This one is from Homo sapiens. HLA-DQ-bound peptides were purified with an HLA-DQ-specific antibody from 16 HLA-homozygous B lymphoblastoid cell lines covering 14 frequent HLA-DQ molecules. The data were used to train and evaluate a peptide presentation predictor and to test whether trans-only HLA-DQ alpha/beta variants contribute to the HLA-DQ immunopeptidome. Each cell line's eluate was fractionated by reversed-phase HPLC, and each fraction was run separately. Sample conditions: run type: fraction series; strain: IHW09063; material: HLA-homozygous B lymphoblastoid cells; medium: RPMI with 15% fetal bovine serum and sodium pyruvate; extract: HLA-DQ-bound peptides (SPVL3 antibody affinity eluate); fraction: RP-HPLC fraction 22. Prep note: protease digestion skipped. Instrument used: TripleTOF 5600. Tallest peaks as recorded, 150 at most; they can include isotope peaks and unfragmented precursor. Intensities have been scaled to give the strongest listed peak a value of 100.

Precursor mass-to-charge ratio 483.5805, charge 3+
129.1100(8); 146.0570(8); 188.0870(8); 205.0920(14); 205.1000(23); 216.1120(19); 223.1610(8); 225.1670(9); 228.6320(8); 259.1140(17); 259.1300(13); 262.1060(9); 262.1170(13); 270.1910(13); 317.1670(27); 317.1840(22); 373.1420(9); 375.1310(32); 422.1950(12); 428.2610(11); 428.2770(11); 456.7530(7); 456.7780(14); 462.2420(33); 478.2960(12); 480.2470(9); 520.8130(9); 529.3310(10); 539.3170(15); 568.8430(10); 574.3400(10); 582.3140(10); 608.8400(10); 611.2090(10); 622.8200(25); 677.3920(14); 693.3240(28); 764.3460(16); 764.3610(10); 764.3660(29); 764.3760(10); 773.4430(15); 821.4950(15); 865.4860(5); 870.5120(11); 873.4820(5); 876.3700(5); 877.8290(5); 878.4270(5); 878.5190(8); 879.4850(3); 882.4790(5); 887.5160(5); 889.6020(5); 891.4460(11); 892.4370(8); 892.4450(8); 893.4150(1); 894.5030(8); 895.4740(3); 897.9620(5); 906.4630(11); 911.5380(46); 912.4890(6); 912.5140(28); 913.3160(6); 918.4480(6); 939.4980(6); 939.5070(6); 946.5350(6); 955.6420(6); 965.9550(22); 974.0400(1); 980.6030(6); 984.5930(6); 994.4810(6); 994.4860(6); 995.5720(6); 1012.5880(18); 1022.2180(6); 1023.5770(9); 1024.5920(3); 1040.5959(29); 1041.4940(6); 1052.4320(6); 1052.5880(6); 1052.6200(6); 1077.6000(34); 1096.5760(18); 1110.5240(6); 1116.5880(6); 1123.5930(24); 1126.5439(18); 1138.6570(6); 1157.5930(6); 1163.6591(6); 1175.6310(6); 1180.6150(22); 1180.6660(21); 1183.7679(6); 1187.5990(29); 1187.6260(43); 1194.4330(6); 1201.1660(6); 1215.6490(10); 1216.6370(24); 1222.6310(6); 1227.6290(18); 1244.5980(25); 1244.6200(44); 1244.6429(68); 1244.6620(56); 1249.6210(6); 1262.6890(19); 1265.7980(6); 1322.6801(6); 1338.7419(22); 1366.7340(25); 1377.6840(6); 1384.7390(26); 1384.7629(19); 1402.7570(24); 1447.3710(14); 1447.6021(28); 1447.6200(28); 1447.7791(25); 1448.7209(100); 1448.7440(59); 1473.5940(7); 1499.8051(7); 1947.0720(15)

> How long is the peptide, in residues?
It contains 11 residues.

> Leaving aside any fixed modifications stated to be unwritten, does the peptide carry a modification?
Yes, the peptide carries oxidation on M9.

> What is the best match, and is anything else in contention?
RLWTQARQM[+15.9949]GW (0.99)

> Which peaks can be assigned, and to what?
129.11 -> a1; 205.10 -> y1; 228.63 -> b3++; 262.12 -> y2; 270.19 -> b2; 428.28 -> a3; 456.75 -> b7++; 462.24 -> p-CH4SO+++; 539.32 -> b4-H2O; 622.82 -> b10++; 693.32 -> y5; 764.35 -> y6; 892.44 -> y7; 894.50 -> b7-H2O; 895.47 -> b7-NH3; 912.51 -> b7; 1012.59 -> a8; 1023.58 -> b8-NH3; 1024.59 -> b8-NH3 M+1; 1040.60 -> b8; 1180.62 -> b10-CH4SO; 1187.60 -> b9; 1216.64 -> a10; 1227.63 -> b10-NH3; 1244.64 -> b10; 1448.72 -> p

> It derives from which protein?
Pyridine nucleotide-disulfide oxidoreductase domain-containing protein 1 (PYROXD1, Q8WU10), residues 374 to 384.

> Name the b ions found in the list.
b2, b3, b7, b8, b9 and b10.

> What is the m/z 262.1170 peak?
m/z 262.1170 is identified as y2, representing the last 2 residues (GW), charge 1+.

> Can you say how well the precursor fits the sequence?
Calculated m/z 483.5787 implies an error of +3.7 ppm.